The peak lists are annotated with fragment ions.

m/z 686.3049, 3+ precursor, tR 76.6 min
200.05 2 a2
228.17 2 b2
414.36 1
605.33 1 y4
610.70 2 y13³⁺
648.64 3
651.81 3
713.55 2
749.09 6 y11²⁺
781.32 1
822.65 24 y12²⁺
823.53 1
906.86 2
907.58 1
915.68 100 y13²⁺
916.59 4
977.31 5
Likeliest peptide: NIWFAEFWEDNFHC[+71.0371]K
Match confidence: 35%
Precursor neutral mass: 2055.893 Da

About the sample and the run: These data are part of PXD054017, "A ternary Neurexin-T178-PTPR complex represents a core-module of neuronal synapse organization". Species in the dataset: Mus musculus and Rattus norvegicus. Sample conditions: material: brain membrane fraction; treatment: affinity purification with anti-GRM4; method: Orbitrap Elite, CID top10. Cleavage enzyme: trypsin. The peptide ions were fragmented by CID. Fragment masses are of low resolution, good to about 0.5 m/z.